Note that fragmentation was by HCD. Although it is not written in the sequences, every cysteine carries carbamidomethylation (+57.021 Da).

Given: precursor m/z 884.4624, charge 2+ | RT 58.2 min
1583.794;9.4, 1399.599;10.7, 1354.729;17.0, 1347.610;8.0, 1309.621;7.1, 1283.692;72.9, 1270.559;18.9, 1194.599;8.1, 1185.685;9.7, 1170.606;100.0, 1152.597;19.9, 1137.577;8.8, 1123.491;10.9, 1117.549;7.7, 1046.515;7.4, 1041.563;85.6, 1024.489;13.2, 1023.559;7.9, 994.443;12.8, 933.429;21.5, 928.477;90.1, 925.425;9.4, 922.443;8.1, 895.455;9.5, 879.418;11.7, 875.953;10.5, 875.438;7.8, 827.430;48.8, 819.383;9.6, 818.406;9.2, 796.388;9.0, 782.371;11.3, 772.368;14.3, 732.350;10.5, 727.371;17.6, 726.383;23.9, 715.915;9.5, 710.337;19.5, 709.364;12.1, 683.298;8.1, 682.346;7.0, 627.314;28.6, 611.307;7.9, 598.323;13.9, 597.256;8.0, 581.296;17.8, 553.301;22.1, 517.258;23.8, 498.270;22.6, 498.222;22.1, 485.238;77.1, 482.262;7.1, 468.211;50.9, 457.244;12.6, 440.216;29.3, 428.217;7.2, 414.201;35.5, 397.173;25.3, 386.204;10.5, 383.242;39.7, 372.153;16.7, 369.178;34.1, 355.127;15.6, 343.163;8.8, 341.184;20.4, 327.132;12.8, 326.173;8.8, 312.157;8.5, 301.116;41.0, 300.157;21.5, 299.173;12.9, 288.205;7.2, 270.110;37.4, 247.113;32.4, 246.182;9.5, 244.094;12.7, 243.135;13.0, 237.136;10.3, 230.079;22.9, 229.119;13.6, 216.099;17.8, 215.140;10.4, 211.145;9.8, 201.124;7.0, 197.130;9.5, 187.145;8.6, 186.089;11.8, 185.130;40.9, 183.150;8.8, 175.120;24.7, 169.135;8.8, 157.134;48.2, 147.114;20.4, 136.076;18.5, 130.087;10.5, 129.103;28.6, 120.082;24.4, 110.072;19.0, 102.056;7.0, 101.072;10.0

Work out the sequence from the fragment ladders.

Precursor (2+) at m/z 884.4624: neutral mass 1766.910 Da.

y series read C-terminus first; origin at water plus a proton (19.018):
y1 147.114: +128.096 = K
y2 246.182: +99.068 = V
y3 383.242: +137.060 = H
y4 498.270: +115.028 = D
y5 627.314: +129.044 = E
y6 726.383: +99.069 = V
y7 827.430: +101.047 = T
y8 928.477: +101.047 = T
y9 1041.563: +113.086 = L/I
y10 1170.606: +129.043 = E
y11 1283.692: +113.086 = L/I
y12 1354.729: +71.037 = A
y14 1583.794: +229.065 = perhaps D + N (order unknown)
Last y ion to MH+: 184.12 = perhaps A + L/I (order unknown)

Reading the b ions from the N-terminus, with a proton (1.007) as the start:
b2 185.130: +184.123 = perhaps A + L/I (order unknown)
b3 300.157: +115.027 = D
b4 414.201: +114.044 = N
b5 485.238: +71.037 = A
b6 598.323: +113.085 = L/I
b7 727.371: +129.048 = E

Combined: [184.123]DNALELTTVEDHVK. These steps give only the mass of each gap. Mass does not tell L from I, so L stands for either.

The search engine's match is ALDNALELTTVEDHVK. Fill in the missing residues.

184.123: AL, 184.121 by calculation
The whole peptide comes to 1766.905 Da, against 1766.910 measured.

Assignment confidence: 99%
Ions assigned:
102.056,immonium E
110.072,immonium H
129.103,y1-H2O
130.087,y1-NH3
147.114,y1
157.134,a2
185.130,b2
186.089,internal NA
187.145,internal LT-CO
197.130,internal LT-H2O
201.124,internal TV
215.140,internal LT
229.119,internal LD
230.079,internal DN
237.136,internal HV
243.135,internal LE
246.182,y2
299.173,internal NAL
300.157,b3
301.116,internal DNA
343.163,internal LDN
383.242,y3
386.204,a4
397.173,b4-NH3
414.201,b4
428.217,internal NALE
457.244,a5
468.211,b5-NH3
485.238,b5
498.270,y4
581.296,b6-NH3
598.323,b6
627.314,y5
710.337,b7-NH3
726.383,y6
727.371,b7
827.430,y7
875.953,prec-NH3++
928.477,y8
1023.559,y9-H2O
1041.563,y9
1152.597,y10-H2O
1170.606,y10
1283.692,y11
1354.729,y12
1583.794,y14
Likely co-fragmented peptide: PGDVEFEDFSQPMNR, 2+, precursor 884.39. Ions: y1 175.120, b3 270.110, b4 369.178, b5 498.222, y4 517.258, y6 732.350, y7 879.418, y8 994.443, y9 1123.491, y10 1270.559, y11 1399.599